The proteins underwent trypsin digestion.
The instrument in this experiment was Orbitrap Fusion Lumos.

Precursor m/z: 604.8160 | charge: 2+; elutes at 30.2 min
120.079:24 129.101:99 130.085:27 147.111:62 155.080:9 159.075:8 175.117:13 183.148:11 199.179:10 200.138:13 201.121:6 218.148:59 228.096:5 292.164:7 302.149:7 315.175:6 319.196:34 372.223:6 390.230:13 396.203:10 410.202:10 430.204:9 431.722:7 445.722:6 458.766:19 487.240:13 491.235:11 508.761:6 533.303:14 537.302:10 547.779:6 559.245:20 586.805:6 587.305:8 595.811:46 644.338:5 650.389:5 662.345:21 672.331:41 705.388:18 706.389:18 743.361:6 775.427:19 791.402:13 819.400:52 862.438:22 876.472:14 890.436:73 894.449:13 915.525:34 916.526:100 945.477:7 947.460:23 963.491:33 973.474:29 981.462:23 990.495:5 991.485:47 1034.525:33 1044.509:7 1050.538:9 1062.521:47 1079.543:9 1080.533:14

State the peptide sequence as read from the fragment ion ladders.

The 2+ precursor ion, m/z 604.8160, has neutral mass 1207.617 Da.

The y-ion series, read from the C-terminus, with a start of 19.018 (water plus a proton):
y1 147.111: +128.093 = K
y2 218.148: +71.037 = A
y3 319.196: +101.048 = T
y4 390.230: +71.034 = A
y5 537.302: +147.072 = F
y6 650.389: +113.087 = L/I
y8 894.449: +244.060 = maybe D + E; order not shown
y9 1050.538: +156.089 = R
Taking the last y ion from MH+ leaves 158.09 = maybe A + S, or G + T; order not shown

Reading the b ions from the N-terminus, with a proton (1.007) as the start:
b2 159.075: +158.068 = maybe A + S, or G + T; order not shown
b3 315.175: +156.100 = R
b4 430.204: +115.029 = D
b5 559.245: +129.041 = E
b6 672.331: +113.086 = L/I
b7 819.400: +147.069 = F
b8 890.436: +71.036 = A
b9 991.485: +101.049 = T
b10 1062.521: +71.036 = A
Remaining mass between the last b ion and MH+ - H2O: 128.09 = K

Result: <gap 158.068>RDELFATAK, incomplete where a mass is shown. L = Leu or Ile.

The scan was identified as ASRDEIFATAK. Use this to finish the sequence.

158.068: AS, 158.069 by calculation
Whole peptide: calculated 1207.620 Da, measured 1207.617.

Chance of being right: 0.99
Annotated peaks:
y1: 147.11
y2: 218.15
y3: 319.20
y4: 390.23
y5: 537.30
y6: 650.39
y8: 894.45
y9: 1050.54
b2: 159.08
b3: 315.18
b4: 430.20
b5: 559.25
b6: 672.33
b7: 819.40
b7++: 410.20
b8: 890.44
b8++: 445.72
b9: 991.49
b10: 1062.52
y1-H2O: 129.10
y1-NH3: 130.09
y2-H2O: 200.14
y2-NH3: 201.12
y4-H2O: 372.22
b9-H2O: 973.47
b9-H2O++: 487.24
b10-H2O: 1044.51
a6: 644.34
a7: 791.40
a8: 862.44
a9: 963.49
a10: 1034.53
precursor-H2O++: 595.81
immonium F: 120.08